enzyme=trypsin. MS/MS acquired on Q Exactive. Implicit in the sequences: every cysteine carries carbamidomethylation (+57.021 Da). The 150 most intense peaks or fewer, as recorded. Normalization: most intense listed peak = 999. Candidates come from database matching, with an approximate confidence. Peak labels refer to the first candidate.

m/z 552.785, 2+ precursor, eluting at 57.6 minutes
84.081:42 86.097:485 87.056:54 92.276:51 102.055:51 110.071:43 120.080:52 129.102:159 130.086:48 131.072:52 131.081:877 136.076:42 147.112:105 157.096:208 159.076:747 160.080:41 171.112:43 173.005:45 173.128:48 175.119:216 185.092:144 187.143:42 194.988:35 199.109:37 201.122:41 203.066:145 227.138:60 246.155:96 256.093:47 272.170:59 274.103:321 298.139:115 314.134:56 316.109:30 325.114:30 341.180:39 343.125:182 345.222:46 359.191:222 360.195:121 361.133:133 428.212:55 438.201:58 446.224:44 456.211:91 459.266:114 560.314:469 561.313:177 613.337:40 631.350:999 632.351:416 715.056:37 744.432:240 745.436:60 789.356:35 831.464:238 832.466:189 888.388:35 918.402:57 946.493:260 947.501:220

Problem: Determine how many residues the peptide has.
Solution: Number of residues: 11.

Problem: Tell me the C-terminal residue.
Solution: It is arginine (R).

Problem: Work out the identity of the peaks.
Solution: y1 175.12 | y2 246.16 | y3 345.22 | y4 459.27 | y5 560.31 | y6 631.35 | y7 744.43 | y8 831.46 | y9 946.49 | b2 159.08 | b3 274.10 | b4 361.13 | y6-18 613.34 | b3-18 256.09 | b4-18 343.13 | b5-18 456.21 | a2 131.08 | int(VA) 171.11 | int(SL-28) 173.13 | int(SL) 201.12 | int(DS) 203.07 | imm(L/I) 86.10 | imm(N) 87.06 | b2 M+1 160.08 | y5 M+1 561.31 | y6 M+1 632.35 | y7 M+1 745.44 | y8 M+1 832.47 | y9 M+1 947.50

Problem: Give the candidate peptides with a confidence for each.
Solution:
#1 SADSLATNVAR, very strong, 99%

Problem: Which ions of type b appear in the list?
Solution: b2, b3 and b4.

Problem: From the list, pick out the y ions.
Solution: y1, y2, y3, y4, y5, y6, y7, y8 and y9.

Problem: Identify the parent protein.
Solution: 60S ribosomal protein L13 (RL13e, B8C0K6, Thalassiosira pseudonana), residues 110 to 120.